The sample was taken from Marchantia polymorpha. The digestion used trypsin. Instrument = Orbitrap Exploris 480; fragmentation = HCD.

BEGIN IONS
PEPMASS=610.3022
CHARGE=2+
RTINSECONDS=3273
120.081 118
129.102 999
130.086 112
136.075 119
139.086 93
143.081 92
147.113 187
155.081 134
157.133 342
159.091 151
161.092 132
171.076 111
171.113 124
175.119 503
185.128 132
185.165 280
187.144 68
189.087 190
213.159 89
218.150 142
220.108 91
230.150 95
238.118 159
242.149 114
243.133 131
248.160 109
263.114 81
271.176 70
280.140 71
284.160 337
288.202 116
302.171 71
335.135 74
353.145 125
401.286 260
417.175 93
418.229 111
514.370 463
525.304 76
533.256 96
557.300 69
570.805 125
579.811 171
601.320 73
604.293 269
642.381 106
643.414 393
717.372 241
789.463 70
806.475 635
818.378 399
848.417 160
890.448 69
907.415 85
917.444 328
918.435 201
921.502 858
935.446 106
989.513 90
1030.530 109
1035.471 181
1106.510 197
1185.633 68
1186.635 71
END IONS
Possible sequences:
1. IGNSMIADAEAK | confident, 99%
PTMs: none
Elemental formula: C50H86N14O19S
Protein match: Cysteine synthase (AXG93_4510s1100, A0A176WGR1)
Residues: 231-242
Observed mass: 1218.590 Da
Residues the ladder does not order: A9-E10
Assigned peaks: y1 = 147.113 | y2 = 218.150 | y4 = 418.229 | y5 = 533.256 | y6 = 604.293 | y7 = 717.372 | y8 = 848.417 | y9 = 935.446 | y11 = 1106.510 | b2 = 171.113 | y1-H2O = 129.102 | y1-NH3 = 130.086 | y9-H2O = 917.444